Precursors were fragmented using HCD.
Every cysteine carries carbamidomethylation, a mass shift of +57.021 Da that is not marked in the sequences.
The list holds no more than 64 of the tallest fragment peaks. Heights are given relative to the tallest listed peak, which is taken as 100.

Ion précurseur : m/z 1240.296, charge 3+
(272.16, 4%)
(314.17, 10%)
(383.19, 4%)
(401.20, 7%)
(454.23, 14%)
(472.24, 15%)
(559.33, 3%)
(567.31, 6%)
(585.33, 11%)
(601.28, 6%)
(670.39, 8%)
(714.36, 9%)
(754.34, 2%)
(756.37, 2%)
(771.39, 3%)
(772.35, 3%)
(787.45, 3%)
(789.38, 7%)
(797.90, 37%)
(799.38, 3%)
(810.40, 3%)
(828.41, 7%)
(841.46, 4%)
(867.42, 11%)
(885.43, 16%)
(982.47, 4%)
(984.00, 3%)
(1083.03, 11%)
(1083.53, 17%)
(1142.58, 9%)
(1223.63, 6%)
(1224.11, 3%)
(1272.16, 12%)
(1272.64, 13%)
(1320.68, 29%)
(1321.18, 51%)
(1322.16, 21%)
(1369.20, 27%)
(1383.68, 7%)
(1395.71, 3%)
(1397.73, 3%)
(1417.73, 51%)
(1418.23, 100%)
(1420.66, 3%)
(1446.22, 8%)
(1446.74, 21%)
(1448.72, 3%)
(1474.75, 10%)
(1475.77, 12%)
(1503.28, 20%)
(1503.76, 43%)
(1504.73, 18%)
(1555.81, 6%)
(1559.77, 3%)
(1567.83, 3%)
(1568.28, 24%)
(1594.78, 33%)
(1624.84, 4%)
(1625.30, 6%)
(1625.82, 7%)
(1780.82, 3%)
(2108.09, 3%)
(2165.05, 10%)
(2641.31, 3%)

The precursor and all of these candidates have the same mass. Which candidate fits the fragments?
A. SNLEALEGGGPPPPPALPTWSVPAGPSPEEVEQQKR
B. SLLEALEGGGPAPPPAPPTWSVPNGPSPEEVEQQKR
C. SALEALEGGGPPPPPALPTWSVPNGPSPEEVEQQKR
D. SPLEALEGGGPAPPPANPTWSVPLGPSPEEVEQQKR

The peptide is SALEALEGGGPPPPPALPTWSVPNGPSPEEVEQQKR (C). Matched b and y ions by option: 4 for A, 9 for B, 26 for C and 7 for D.

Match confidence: very high
Peak labels: 272.16 b3, 314.17 internal-ALE, 383.19 b4-H2O, 401.20 b4, 454.23 b5-H2O, 472.24 b5, 559.33 y4, 567.31 b6-H2O, 585.33 b6, 714.36 b7, 771.39 b8, 787.45 y6, 789.38 y14-NH3(2+), 797.90 y14(2+), 810.40 b9-H2O, 828.41 b9, 867.42 b10-H2O, 885.43 b10, 982.47 b11, 984.00 y17(2+), 1083.03 y19(2+), 1083.53 y19(2+) 13C, 1142.58 y9, 1223.63 y22(2+), 1272.16 y23(2+), 1320.68 y24(2+), 1321.18 y24(2+) 13C, 1369.20 y25(2+), 1383.68 y12, 1417.73 y26(2+), 1418.23 y26(2+) 13C, 1446.22 y27(2+), 1474.75 y28(2+), 1503.28 y29(2+), 1594.78 y14, 2165.05 y19